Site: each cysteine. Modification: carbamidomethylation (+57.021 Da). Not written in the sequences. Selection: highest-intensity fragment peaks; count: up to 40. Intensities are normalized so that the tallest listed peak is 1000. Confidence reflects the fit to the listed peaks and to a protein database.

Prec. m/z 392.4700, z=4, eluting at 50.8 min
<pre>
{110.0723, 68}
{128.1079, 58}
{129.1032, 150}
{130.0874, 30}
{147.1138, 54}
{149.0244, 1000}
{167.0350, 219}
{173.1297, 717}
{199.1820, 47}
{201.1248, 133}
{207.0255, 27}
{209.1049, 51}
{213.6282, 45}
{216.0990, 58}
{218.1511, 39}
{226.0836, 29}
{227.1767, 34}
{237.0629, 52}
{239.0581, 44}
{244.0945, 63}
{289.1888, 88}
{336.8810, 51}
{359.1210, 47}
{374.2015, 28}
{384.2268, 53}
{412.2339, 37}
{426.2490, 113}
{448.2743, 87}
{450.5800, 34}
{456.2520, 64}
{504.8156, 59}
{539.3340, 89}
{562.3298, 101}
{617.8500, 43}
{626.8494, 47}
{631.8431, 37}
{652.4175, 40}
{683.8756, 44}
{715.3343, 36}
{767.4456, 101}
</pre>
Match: SINEDLKDILHAAK, probability 0.99
Calculated mass: 1565.8413 Da
Explained intensity: 63%
Residues the ladder does not order: S1-I2
Identified fragments:
<pre>
{110.0723, 68} [imm. H]
{128.1079, 58} [?]
{129.1032, 150} [y1-H2O]
{130.0874, 30} [y1-NH3]
{147.1138, 54} [y1]
{149.0244, 1000} [?]
{167.0350, 219} [?]
{173.1297, 717} [a2]
{199.1820, 47} [int. IL-CO]
{201.1248, 133} [b2]
{207.0255, 27} [?]
{209.1049, 51} [int. HA]
{213.6282, 45} [y4^2+]
{216.0990, 58} [int. NE-CO]
{218.1511, 39} [y2]
{226.0836, 29} [int. NE-H2O]
{227.1767, 34} [int. IL]
{237.0629, 52} [?]
{239.0581, 44} [?]
{244.0945, 63} [int. NE]
{289.1888, 88} [y3]
{336.8810, 51} [y9^3+]
{359.1210, 47} [int. NED]
{374.2015, 28} [?]
{384.2268, 53} [y7^2+]
{412.2339, 37} [?]
{426.2490, 113} [y4]
{448.2743, 87} [y8^2+]
{450.5800, 34} [b12^3+]
{456.2520, 64} [y12^3+]
{504.8156, 59} [y9^2+]
{539.3340, 89} [y5]
{562.3298, 101} [y10^2+]
{617.8500, 43} [y11-H2O^2+]
{626.8494, 47} [y11^2+]
{631.8431, 37} [?]
{652.4175, 40} [y6]
{683.8756, 44} [y12^2+]
{715.3343, 36} [?]
{767.4456, 101} [y7]
</pre>

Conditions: The sample was obtained from Homo sapiens. Ion dissociation was performed by HCD.